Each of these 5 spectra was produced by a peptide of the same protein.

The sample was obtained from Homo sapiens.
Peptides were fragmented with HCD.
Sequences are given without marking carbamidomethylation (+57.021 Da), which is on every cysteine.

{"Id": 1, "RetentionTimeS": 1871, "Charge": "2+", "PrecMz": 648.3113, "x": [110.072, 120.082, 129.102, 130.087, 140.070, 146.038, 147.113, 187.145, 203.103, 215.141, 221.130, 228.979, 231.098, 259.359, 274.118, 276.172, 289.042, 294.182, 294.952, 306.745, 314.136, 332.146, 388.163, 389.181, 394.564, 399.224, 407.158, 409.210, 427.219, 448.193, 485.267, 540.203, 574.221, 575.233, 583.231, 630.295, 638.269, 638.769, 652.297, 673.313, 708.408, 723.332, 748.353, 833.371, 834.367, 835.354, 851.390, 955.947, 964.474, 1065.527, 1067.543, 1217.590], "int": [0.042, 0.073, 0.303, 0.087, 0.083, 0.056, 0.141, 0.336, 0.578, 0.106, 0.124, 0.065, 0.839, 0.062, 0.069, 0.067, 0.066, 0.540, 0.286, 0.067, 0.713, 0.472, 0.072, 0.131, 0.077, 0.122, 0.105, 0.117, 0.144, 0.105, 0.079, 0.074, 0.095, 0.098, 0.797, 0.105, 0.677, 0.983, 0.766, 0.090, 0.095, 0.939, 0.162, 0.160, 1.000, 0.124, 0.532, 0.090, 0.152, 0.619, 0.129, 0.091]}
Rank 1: TETIQAGADDFK (99%)
Identified fragments: 147.113 y1; 294.182 y2; 409.210 y3; 652.297 y6; 723.332 y7; 851.390 y8; 964.474 y9; 1065.527 y10; 231.098 b2; 332.146 b3; 129.102 y1-H2O; 130.087 y1-NH3; 276.172 y2-H2O; 834.367 y8-NH3; 314.136 b3-H2O; 427.219 b4-H2O; 203.103 a2; 187.145 TI-CO internal; 215.141 TI internal; 120.082 immonium F

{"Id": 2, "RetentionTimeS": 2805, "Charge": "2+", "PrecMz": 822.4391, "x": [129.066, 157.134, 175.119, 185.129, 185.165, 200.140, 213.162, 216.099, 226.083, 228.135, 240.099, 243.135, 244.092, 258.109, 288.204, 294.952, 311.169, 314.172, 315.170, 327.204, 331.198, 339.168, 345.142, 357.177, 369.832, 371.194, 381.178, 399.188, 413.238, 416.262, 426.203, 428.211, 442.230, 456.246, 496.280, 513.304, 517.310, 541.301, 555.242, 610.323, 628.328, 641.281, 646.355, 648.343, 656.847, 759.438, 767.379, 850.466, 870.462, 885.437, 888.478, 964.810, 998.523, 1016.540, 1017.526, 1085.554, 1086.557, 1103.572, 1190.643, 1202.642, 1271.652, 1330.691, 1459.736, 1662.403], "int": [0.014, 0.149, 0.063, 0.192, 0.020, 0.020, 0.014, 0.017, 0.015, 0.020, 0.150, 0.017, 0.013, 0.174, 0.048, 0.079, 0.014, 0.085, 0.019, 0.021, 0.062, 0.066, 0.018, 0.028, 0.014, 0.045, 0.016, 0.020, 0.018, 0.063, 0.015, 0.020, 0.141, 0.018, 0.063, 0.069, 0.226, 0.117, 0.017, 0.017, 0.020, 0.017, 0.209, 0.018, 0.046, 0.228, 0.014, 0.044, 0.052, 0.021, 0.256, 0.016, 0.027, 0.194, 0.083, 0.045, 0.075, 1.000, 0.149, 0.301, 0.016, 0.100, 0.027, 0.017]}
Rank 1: ALEQVSQELETQLR (99%)
Identified fragments: 175.119 y1; 288.204 y2; 416.262 y3; 517.310 y4; 646.355 y5; 759.438 y6; 888.478 y7; 1016.540 y8; 1103.572 y9; 1202.642 y10; 1330.691 y11; 1459.736 y12; 185.129 b2; 314.172 b3; 442.230 b4; 541.301 b5; 628.328 b6; 885.437 b8; 998.523 b9; 870.462 y7-H2O; 1085.554 y9-H2O; 1086.557 y9-NH3; 656.847 y11-H2O++; 610.323 b6-H2O; 157.134 a2; 513.304 a5; 200.140 QV-CO internal; 216.099 SQ internal; 228.135 QV internal; 240.099 EQ-H2O internal; 243.135 LE internal; 258.109 EQ internal; 315.170 QVS internal; 339.168 EQV-H2O internal; 345.142 SQE internal; 357.177 EQV internal; 371.194 LEQ internal

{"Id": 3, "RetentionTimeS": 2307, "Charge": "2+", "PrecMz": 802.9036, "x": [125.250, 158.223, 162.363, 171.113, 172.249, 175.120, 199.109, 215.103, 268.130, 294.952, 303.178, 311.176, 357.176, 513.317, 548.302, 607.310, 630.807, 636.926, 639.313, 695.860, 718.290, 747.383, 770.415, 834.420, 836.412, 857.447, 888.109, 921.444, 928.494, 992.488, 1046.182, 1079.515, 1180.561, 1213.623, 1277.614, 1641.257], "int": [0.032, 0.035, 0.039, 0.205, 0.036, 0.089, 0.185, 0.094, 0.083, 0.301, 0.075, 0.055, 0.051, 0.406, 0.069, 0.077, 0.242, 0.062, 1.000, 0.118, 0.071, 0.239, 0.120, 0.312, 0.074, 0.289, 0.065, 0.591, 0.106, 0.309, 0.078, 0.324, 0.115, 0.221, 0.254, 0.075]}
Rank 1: VDLPTSASSSM[+15.9949]PLQR (99%)
Identified fragments: 175.120 y1; 303.178 y2; 513.317 y4; 747.383 y6; 834.420 y7; 921.444 y8; 992.488 y9; 1079.515 y10; 1180.561 y11; 1277.614 y12; 639.313 y12++; 695.860 y13++; 215.103 b2; 770.415 y7-CH4SO; 857.447 y8-CH4SO; 928.494 y9-CH4SO; 1213.623 y12-CH4SO; 607.310 y12-CH4SO++; 630.807 y12-NH3++; 171.113 PT-CO internal; 199.109 PT internal; 357.176 PTSA internal

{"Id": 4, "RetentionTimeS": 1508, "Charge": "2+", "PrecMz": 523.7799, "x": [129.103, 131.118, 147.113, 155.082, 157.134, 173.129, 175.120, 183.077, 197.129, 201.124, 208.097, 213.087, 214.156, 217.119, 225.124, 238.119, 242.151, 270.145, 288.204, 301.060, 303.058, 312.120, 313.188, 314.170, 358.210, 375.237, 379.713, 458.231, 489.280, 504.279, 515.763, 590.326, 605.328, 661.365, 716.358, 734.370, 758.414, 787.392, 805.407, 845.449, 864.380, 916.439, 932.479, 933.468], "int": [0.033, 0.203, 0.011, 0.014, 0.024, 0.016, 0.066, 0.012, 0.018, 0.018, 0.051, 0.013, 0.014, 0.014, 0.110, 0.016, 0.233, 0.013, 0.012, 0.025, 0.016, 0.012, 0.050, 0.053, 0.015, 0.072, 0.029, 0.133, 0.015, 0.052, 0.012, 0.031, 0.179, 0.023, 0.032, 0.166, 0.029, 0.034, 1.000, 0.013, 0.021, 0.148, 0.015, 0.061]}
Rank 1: LQAETESLR (99%)
Identified fragments: 175.120 y1; 288.204 y2; 375.237 y3; 504.279 y4; 605.328 y5; 734.370 y6; 805.407 y7; 933.468 y8; 242.151 b2; 313.188 b3; 358.210 y3-NH3; 716.358 y6-H2O; 787.392 y7-H2O; 916.439 y8-NH3; 458.231 y8-H2O++; 225.124 b2-NH3; 214.156 a2; 173.129 SL-CO internal; 201.124 SL internal

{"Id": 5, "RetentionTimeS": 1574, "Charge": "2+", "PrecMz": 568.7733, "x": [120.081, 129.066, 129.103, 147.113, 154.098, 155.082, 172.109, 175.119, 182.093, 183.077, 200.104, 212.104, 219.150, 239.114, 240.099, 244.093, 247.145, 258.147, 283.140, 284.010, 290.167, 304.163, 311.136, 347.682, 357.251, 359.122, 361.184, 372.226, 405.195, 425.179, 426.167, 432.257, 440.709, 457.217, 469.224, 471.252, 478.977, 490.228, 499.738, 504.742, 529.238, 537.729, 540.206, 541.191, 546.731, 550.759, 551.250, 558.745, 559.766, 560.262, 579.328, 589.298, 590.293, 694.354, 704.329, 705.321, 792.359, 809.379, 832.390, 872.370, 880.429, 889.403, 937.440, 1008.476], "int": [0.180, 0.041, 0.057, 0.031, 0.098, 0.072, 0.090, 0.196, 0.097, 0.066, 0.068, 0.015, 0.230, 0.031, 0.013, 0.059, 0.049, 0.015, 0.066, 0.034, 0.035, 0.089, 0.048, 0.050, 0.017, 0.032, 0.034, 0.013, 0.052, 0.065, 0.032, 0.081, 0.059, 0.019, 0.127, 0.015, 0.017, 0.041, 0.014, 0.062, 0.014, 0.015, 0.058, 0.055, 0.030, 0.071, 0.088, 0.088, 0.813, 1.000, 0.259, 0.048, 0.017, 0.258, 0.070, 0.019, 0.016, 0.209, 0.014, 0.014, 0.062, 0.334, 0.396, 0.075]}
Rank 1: QAGADDFKER (99%)
Identified fragments: 175.119 y1; 304.163 y2; 432.257 y3; 579.328 y4; 694.354 y5; 347.682 y5++; 809.379 y6; 405.195 y6++; 440.709 y7++; 937.440 y8; 469.224 y8++; 1008.476 y9; 504.742 y9++; 200.104 b2; 792.359 y6-NH3; 182.093 b2-H2O; 183.077 b2-NH3; 239.114 b3-H2O; 240.099 b3-NH3; 311.136 b4-NH3; 425.179 b5-H2O; 426.167 b5-NH3; 540.206 b6-H2O; 541.191 b6-NH3; 172.109 a2; 559.766 prec-H2O++; 560.262 prec-NH3++; 129.066 AG internal; 244.093 GAD internal; 258.147 KE internal; 359.122 GADD internal; 120.081 immonium F

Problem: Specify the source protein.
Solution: Phakinin (BFSP2, Q13515).

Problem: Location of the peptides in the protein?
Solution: VDLPTSASSSMPLQR (8-22), ALEQVSQELETQLR (124-137), TETIQAGADDFK (178-189), QAGADDFKER (182-191), LQAETESLR (331-339).

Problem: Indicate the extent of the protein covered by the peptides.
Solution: The peptides include 52 of the 415 residues of the protein (13%).